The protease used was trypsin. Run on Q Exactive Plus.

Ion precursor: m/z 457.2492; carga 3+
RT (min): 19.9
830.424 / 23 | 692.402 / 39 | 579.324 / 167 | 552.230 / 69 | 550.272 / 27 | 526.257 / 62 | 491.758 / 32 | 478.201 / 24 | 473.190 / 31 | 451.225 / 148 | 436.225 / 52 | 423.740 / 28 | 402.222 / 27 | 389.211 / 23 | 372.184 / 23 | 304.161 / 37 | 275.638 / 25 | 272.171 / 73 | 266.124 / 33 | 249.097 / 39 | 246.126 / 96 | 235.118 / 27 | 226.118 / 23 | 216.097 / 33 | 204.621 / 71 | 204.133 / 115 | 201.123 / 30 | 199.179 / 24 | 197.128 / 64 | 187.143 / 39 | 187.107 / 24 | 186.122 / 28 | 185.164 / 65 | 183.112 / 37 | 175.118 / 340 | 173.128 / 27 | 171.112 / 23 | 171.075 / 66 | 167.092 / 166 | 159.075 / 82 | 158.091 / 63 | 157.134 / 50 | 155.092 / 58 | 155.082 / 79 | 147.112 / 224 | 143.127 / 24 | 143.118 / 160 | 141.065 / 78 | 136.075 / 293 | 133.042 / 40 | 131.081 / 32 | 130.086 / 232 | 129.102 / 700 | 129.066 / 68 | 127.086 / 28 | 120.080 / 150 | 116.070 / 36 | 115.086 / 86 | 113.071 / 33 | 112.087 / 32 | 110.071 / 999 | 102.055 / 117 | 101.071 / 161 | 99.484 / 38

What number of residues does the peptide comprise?
Length: 11 residues.

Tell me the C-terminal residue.
Arginine [R].

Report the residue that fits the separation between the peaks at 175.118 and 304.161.
Measured gap 129.043 versus residue mass 129.043: a match to glutamate (E).

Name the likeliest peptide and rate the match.
HQGINQLKFER (0.99)

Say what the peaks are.
- immonium Q, 101.071
- immonium E, 102.055
- immonium H, 110.071
- immonium R-NH3, 112.087
- immonium F, 120.080
- y1-NH3, 158.091
- y1, 175.118
- y3^2+, 226.118
- b2-NH3, 249.097
- b2, 266.124
- b5^2+, 275.638
- y2, 304.161
- y6-NH3^2+, 402.222
- b4, 436.225
- y3, 451.225
- b5, 550.272
- y4, 579.324
- y5, 692.402

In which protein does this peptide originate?
Ribosomal protein L15 (PHATR_25714, B5Y502), residues 86 to 96.

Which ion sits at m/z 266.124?
m/z 266.124 = b2; the first 2 residues (HQ), charge 1+.

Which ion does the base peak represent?
At m/z 110.071 the ion is immonium H, which denotes the immonium ion of histidine.

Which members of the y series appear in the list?
y1, y2, y3, y4 and y5.